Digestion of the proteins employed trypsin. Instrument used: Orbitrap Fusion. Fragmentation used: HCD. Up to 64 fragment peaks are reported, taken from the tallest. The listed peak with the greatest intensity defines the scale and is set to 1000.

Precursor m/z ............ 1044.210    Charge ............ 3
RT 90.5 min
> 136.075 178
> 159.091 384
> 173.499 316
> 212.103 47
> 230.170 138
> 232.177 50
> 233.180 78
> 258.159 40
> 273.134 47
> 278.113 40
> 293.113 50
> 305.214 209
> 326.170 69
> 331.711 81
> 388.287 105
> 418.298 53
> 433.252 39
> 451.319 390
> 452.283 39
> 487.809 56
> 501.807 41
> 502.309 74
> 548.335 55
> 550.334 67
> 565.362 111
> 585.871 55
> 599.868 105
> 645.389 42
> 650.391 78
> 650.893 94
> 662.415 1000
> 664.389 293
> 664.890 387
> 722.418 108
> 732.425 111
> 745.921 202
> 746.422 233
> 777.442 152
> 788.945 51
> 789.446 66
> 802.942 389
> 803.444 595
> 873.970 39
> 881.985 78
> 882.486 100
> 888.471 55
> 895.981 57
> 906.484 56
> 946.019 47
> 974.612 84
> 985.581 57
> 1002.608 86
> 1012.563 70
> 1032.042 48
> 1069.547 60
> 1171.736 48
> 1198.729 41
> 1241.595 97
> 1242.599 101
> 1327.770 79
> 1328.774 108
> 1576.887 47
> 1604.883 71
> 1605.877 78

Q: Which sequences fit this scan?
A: [TMTpro]-LRPISMPVEYNWVGDYEDPNK[TMTpro], probability 99%

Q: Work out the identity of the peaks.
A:
451.32,y1+
565.36,y2+
662.42,y3+
331.71,y3++
777.44,y4+
906.48,y5+
1069.55,y6+
1241.60,y8+
418.30,b1+
1002.61,b6+
501.81,b6++
550.33,b7++
1198.73,b8+
599.87,b8++
1327.77,b9+
664.39,b9++
745.92,b10++
1604.88,b11+
802.94,b11++
895.98,b12++
548.34,y2-NH3+
645.39,y3-NH3+
888.47,y5-H2O+
985.58,b6-NH3+
974.61,a6+
1576.89,a11+
212.10,internal PN
278.11,internal YN
293.11,internal EY
326.17,internal PVE
136.08,imm. Y
159.09,imm. W
305.21,tag ion
664.89,b9++ M+1
746.42,b10++ M+1
803.44,b11++ M+1
1242.60,y8+ M+1
1328.77,b9+ M+1
1605.88,b11+ M+1

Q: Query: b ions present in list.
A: b1, b6, b7, b8, b9, b10, b11 and b12.